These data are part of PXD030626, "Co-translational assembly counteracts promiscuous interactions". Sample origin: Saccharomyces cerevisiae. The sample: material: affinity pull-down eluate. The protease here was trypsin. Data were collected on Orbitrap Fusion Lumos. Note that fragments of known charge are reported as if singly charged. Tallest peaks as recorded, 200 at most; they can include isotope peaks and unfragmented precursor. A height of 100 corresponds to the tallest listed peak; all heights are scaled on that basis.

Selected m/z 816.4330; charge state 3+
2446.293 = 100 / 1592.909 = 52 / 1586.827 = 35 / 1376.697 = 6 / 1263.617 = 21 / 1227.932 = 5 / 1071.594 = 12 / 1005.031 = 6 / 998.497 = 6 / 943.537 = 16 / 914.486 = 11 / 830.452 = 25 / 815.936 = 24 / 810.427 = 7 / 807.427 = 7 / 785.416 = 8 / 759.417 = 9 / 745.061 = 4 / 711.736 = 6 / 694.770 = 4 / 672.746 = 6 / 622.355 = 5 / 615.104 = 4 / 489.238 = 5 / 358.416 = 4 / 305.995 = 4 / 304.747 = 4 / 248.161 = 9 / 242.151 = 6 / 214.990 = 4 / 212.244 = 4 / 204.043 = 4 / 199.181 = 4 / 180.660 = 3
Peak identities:
248.161,y(2) +TK
622.355,y(5) +NFL
759.417,y(6) +H
830.452,y(7) +A
943.537,y(8) +L
1071.594,y(9) +Q
914.486,b(8)
1263.617,b(11) +FSD
1376.697,b(12) +L
1586.827,y(14)-H2O
810.427,precursor-H2O³⁺
Proposed sequence: KLEELETAFSDLQLAHNFLTK
Probability: 0.90
Molecular formula: C111H175N27O35 | Theoretical neutral mass: 2446.2744 Da | Precursor mass error: +1.1 ppm | Bond coverage: 8 of 20 | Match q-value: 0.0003 | Taxon: Saccharomyces cerevisiae | Order not shown by the fragments: K1-A8, F9-D11, N17-L19, T20-K21